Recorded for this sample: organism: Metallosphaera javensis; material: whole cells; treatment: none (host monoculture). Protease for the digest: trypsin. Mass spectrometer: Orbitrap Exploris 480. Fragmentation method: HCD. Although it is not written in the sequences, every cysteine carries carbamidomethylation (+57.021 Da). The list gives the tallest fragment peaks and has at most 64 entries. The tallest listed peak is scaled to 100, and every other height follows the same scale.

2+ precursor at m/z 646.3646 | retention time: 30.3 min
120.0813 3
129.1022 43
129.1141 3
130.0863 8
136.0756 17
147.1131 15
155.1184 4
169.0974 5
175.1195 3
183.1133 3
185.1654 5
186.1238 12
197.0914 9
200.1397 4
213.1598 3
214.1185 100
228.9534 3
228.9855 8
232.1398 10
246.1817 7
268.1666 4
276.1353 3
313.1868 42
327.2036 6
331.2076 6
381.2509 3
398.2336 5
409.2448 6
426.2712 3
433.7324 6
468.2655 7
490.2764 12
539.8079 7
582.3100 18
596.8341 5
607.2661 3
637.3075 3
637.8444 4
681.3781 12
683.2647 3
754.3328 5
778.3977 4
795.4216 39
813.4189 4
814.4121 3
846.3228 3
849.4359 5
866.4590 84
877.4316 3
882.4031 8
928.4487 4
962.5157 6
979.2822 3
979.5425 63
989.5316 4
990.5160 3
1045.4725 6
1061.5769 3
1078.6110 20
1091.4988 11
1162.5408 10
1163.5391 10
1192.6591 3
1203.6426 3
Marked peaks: 129.11 immonium R, 175.12 y1, 185.17 internal VL-28, 186.12 a2, 197.09 b2-17, 213.16 internal VL, 214.12 b2, 232.14 y2, 313.19 b3, 327.20 internal NVL, 331.21 y3, 409.24 b4-17, 426.27 b4, 433.73 y8^2+, 468.27 y4, 490.28 y9^2+, 539.81 y10^2+, 582.31 y5, 596.83 y11^2+, 681.38 y6, 778.40 y7-17, 795.42 y7, 849.44 y8-17, 866.46 y8, 962.52 y9-17, 979.54 y9, 1061.58 y10-17, 1078.61 y10, 1192.66 y11
Peptide: VNVLANVNHVGR (0.99)
PTMs: none; Elemental formula: C55H94N20O16; Intensity explained: 69%; Backbone bonds with an ion: 11 of 11; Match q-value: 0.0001; Observed mass: 1290.715 Da; Residues whose order the peaks leave open: none
Another precursor seems to contribute: KAYDEFQYVK, charge 2, m/z 645.82; its peaks: 147.11 y1, 200.14 b2, 246.18 y2, 813.42 y6, 882.40 b7, 1091.50 y8, 1162.54 y9